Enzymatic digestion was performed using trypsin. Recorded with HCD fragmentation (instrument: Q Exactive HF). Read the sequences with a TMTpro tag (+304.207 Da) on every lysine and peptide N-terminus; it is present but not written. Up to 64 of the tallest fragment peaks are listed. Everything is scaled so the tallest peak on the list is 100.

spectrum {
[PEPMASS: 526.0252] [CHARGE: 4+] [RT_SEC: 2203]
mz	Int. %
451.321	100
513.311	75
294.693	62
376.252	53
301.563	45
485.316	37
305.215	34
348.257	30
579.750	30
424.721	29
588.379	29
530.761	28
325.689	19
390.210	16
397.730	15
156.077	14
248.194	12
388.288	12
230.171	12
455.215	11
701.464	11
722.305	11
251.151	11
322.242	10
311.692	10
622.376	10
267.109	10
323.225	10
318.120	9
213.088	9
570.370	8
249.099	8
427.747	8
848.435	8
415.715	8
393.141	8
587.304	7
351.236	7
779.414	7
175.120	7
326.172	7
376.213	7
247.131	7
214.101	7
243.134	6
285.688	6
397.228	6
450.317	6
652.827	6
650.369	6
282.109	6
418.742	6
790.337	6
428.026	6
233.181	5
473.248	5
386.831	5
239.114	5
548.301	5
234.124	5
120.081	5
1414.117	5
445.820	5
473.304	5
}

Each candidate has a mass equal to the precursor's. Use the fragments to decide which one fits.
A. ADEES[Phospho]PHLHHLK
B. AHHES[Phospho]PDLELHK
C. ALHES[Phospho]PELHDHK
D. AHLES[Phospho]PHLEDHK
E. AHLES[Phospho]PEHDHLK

B
Matching b and y ions: 4 for A, 13 for B, 4 for C, 5 for D and 5 for E.

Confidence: near certain
Peak assignments: PD internal 213.088 | HE-CO internal 239.114 | LE internal 243.134 | HE-H2O internal 249.099 | LH internal 251.151 | HE internal 267.109 | y2²⁺ 294.693 | cleaved tag 305.215 | b3²⁺ 325.689 | PDL internal 326.172 | a1 348.257 | y3²⁺ 351.236 | b1 376.252 | b7³⁺ 386.831 | b4²⁺ 390.210 | b5-H3PO4²⁺ 424.721 | y1 451.321 | PDLE internal 455.215 | b6-H3PO4²⁺ 473.248 | a2 485.316 | b2 513.311 | b7-H3PO4²⁺ 530.761 | y2-H2O 570.370 | b7²⁺ 579.750 | b8-H3PO4²⁺ 587.304 | y2 588.379 | a3 622.376 | b3 650.369 | y8-H2O²⁺ 652.827 | y3 701.464 | b4 779.414 | b5-H3PO4 848.435